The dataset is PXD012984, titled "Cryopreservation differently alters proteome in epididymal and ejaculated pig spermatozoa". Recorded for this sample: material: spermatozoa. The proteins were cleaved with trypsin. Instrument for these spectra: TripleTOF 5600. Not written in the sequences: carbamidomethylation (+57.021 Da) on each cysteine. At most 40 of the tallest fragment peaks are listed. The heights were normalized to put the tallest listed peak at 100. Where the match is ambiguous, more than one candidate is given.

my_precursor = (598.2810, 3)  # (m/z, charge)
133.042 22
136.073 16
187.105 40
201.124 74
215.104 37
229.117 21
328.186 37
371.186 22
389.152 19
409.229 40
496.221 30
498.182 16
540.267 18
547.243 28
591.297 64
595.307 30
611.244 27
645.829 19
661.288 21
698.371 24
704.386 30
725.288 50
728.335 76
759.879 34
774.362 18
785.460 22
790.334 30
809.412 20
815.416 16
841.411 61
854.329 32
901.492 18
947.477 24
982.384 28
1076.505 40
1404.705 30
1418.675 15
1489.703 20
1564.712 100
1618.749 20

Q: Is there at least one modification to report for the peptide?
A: No, none.

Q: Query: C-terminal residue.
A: It is arginine (R).

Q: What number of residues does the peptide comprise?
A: Number of residues: 15.

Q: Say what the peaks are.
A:
- y5, 591.30
- y6, 704.39
- y8, 947.48
- y9, 1076.51
- y10^2+, 595.31
- y11^2+, 645.83
- y12, 1404.71
- y13, 1564.71
- b2, 229.12
- b3, 389.15
- b14, 1618.75
- y7-NH3, 815.42
- y13-NH3^2+, 774.36
- a2, 201.12
- imm(C(cam)), 133.04

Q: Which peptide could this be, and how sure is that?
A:
#1 DLCNTLEDQLGACKR (99%)
Further peaks fit a co-eluting peptide: DVILQELQENDSSM(+15.99)R, charge 3, m/z 598.28; its peaks: b2 215.10, b3 328.19, y4 496.22, y5 611.24, b6 698.37, y6 725.29, y7 854.33